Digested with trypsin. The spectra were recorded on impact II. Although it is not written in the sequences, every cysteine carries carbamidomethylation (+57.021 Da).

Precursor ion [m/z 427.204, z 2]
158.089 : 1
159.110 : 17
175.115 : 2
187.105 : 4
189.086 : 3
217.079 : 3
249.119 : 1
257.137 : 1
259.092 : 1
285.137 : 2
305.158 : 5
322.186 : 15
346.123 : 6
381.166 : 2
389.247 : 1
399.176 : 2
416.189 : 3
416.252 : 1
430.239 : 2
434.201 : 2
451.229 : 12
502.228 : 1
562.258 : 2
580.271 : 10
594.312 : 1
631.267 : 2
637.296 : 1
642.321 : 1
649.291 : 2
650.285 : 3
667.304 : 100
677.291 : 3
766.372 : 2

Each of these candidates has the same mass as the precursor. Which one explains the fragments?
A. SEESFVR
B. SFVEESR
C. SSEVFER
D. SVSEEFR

Candidate D, SVSEEFR.

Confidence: 0.99
Explained peaks: 159.110 -> a2, 187.105 -> b2, 259.092 -> internal EE, 305.158 -> y2-NH3, 322.186 -> y2, 346.123 -> internal SEE, 434.201 -> y3-NH3, 451.229 -> y3, 562.258 -> y4-H2O, 580.271 -> y4, 649.291 -> y5-H2O, 667.304 -> y5, 766.372 -> y6